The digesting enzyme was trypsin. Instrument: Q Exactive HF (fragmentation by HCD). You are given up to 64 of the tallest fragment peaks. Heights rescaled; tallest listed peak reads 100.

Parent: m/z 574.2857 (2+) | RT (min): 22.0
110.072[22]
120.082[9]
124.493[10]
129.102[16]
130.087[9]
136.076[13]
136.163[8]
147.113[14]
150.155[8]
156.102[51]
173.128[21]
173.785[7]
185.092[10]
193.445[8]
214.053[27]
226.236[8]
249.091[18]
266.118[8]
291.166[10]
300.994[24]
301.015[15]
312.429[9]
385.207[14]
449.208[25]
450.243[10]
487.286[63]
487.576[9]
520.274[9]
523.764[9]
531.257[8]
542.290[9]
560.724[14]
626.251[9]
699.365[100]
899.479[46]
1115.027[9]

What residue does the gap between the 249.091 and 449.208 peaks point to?
Gap 200.117: lysine (K) with lactylation, residue mass 200.116.

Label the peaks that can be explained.
mz,ion
147.11,y(1)
291.17,y(3)
487.29,y(5)
699.37,y(7)
899.48,y(8)
450.24,y(8)^2+
523.76,y(9)^2+
249.09,b(2)
449.21,b(3)
129.10,y(1)-18
130.09,y(1)-17
185.09,b(2)-64
385.21,b(3)-64
542.29,precursor-64^2+

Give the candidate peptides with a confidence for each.
TM(+15.99)K(+72.02)PDPVGSK - 90%

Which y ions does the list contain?
y1, y3, y5, y7, y8 and y9.